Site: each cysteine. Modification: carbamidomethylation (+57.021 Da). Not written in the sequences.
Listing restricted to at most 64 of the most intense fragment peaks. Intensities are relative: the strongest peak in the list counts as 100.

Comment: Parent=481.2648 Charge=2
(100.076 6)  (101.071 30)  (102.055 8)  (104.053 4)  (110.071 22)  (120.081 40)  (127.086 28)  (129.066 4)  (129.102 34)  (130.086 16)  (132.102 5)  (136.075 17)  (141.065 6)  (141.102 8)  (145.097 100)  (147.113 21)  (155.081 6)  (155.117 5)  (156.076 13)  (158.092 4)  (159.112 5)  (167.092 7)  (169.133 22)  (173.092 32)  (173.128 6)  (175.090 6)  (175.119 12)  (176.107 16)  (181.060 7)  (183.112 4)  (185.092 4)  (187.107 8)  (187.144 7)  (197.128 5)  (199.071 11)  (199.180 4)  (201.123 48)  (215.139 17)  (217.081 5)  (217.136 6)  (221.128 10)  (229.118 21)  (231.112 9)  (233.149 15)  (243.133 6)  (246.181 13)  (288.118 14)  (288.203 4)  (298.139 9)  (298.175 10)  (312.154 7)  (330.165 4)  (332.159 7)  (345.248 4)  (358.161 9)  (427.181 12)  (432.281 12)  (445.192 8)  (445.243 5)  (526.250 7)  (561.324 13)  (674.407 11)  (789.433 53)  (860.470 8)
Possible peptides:
#1 TADIESVVK (99%)
Formula: C41H72N10O16; Protein: Actin-related protein 2/3 complex subunit 5 (Bm5034, A0A0K0JH90); Measured neutral mass: 960.515 Da; Order taken from the database: none
Peak labels:
(100.076 6)[unassigned]  (101.071 30)[unassigned]  (102.055 8)[Imm-E]  (104.053 4)[unassigned]  (110.071 22)[unassigned]  (120.081 40)[unassigned]  (127.086 28)[unassigned]  (129.066 4)[unassigned]  (129.102 34)[y1-H2O]  (130.086 16)[y1-NH3]  (132.102 5)[unassigned]  (136.075 17)[unassigned]  (141.065 6)[unassigned]  (141.102 8)[unassigned]  (145.097 100)[a2]  (147.113 21)[y1]  (155.081 6)[b2-H2O]  (155.117 5)[unassigned]  (156.076 13)[unassigned]  (158.092 4)[unassigned]  (159.112 5)[unassigned]  (167.092 7)[unassigned]  (169.133 22)[unassigned]  (173.092 32)[b2]  (173.128 6)[unassigned]  (175.090 6)[unassigned]  (175.119 12)[unassigned]  (176.107 16)[unassigned]  (181.060 7)[unassigned]  (183.112 4)[unassigned]  (185.092 4)[unassigned]  (187.107 8)[unassigned]  (187.144 7)[unassigned]  (197.128 5)[unassigned]  (199.071 11)[unassigned]  (199.180 4)[unassigned]  (201.123 48)[unassigned]  (215.139 17)[unassigned]  (217.081 5)[unassigned]  (217.136 6)[unassigned]  (221.128 10)[unassigned]  (229.118 21)[unassigned]  (231.112 9)[unassigned]  (233.149 15)[unassigned]  (243.133 6)[unassigned]  (246.181 13)[y2]  (288.118 14)[b3]  (288.203 4)[unassigned]  (298.139 9)[unassigned]  (298.175 10)[unassigned]  (312.154 7)[int(IES-H2O)]  (330.165 4)[int(IES)]  (332.159 7)[unassigned]  (345.248 4)[y3]  (358.161 9)[int(DIE)]  (427.181 12)[unassigned]  (432.281 12)[y4]  (445.192 8)[int(DIES)]  (445.243 5)[unassigned]  (526.250 7)[unassigned]  (561.324 13)[y5]  (674.407 11)[y6]  (789.433 53)[y7]  (860.470 8)[y8]

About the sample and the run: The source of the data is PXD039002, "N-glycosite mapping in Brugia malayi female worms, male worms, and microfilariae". The specimen is from Brugia malayi. Experimental condition: material: microfilariae; time: microfilariae; treatment: PNGase F deglycosylation in 18O water; extract: total tryptic peptides (no enrichment). enzyme=trypsin. Setup: Q Exactive, HCD.